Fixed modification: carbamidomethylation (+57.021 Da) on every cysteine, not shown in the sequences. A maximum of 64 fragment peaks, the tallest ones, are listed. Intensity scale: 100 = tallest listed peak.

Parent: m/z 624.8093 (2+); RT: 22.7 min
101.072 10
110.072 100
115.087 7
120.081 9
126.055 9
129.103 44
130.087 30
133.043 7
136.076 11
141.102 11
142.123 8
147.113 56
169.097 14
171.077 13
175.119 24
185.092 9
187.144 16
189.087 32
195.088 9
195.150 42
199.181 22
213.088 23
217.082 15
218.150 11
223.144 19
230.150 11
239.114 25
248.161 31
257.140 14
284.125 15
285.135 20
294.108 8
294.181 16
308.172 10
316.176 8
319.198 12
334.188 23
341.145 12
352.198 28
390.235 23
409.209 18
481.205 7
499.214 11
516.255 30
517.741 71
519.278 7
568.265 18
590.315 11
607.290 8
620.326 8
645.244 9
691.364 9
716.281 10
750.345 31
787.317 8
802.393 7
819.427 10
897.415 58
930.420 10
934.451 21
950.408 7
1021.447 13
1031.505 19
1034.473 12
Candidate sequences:
  ITHFCAEAATK 0.99
Modifications: only the fixed ones
Elemental formula: C54H85N15O17S
Monoisotopic mass: 1247.5969 Da
Precursor mass error: +5.8 ppm
Explained intensity: 55%
Cleavages seen: 10 of 10
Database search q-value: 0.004
Precursor neutral mass: 1247.604 Da
Residues whose order the peaks leave open: none
Annotation:
101.072 10 ?
110.072 100 H immonium
115.087 7 ?
120.081 9 F immonium
126.055 9 ?
129.103 44 y1-H2O
130.087 30 y1-NH3
133.043 7 C(cam) immonium
136.076 11 ?
141.102 11 ?
142.123 8 ?
147.113 56 y1
169.097 14 ?
171.077 13 ?
175.119 24 ?
185.092 9 ?
187.144 16 a2
189.087 32 ?
195.088 9 ?
195.150 42 ?
199.181 22 ?
213.088 23 ?
217.082 15 ?
218.150 11 ?
223.144 19 ?
230.150 11 y2-H2O
239.114 25 internal TH
248.161 31 y2
257.140 14 internal HF-CO
284.125 15 ?
285.135 20 internal HF
294.108 8 ?
294.181 16 ?
308.172 10 ?
316.176 8 ?
319.198 12 y3
334.188 23 b3-H2O
341.145 12 ?
352.198 28 b3
390.235 23 y4
409.209 18 ?
481.205 7 ?
499.214 11 ?
516.255 30 ?
517.741 71 y9^2+
519.278 7 y5
568.265 18 y10^2+
590.315 11 y6
607.290 8 ?
620.326 8 ?
645.244 9 ?
691.364 9 ?
716.281 10 ?
750.345 31 y7
787.317 8 ?
802.393 7 ?
819.427 10 ?
897.415 58 y8
930.420 10 b8
934.451 21 ?
950.408 7 ?
1021.447 13 ?
1031.505 19 ?
1034.473 12 y9

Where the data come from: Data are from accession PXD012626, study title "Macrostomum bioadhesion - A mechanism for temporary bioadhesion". Taxon: Macrostomum lignano. Recorded for this sample: strain: DV1; material: tail tissue; extract: deglycosylated. The proteins were cleaved with trypsin. Mass spectrometer Q Exactive, fragmentation HCD.